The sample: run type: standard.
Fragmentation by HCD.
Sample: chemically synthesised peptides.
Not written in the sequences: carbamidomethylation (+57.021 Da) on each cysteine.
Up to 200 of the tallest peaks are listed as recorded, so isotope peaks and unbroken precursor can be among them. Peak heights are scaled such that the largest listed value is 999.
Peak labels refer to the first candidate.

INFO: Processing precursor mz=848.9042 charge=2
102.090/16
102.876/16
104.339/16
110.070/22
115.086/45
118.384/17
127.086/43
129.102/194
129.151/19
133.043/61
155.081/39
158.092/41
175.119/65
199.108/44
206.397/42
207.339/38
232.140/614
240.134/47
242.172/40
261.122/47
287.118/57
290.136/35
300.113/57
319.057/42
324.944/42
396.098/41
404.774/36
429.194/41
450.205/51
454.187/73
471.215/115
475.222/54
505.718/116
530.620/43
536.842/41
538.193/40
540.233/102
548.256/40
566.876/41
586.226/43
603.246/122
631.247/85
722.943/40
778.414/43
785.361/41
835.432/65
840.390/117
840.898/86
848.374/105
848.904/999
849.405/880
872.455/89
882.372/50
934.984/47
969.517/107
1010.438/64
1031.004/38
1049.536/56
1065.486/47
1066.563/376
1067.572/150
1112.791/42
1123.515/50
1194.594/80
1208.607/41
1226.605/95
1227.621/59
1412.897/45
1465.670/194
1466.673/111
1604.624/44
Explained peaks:
y1 +R	175.119
y2 +G	232.140
y4 +QD	475.222
y8	872.455
y9 +P	969.517
y10 +P	1066.563
y11 +C	1226.605
b2 +PG	155.081
b4 +CR	471.215
b5 +C	631.247
b8 +PPG	882.372
b9 +Q	1010.438
b9(2+)	505.718
b10 +L	1123.515
b13 +VQD	1465.670
y1-NH3	158.092
y10-NH3	1049.536
b4-NH3	454.187
a2	127.086
a3	287.118
a5	603.246
prec-NH3(2+)	840.390
prec(2+)	848.904
C(cam) immonium	133.043
prec-NH3(2+) M+1	840.898
prec(2+) M+1	849.405
y10 M+1	1067.572
b13 M+1	1466.673
First choice: PGCRCPPGQLVQDGR
Confidence in the match: 99%
Alternative assignments: none in contention
Modified residues: only the fixed ones; Molecular formula: C68H113N25O22S2; Calculated mass: 1695.7933 Da; Precursor mass error: +0.3 ppm; Intensity explained: 71%; Order not fixed by the main ion series: P1-G2, C3-R4, Q12-D13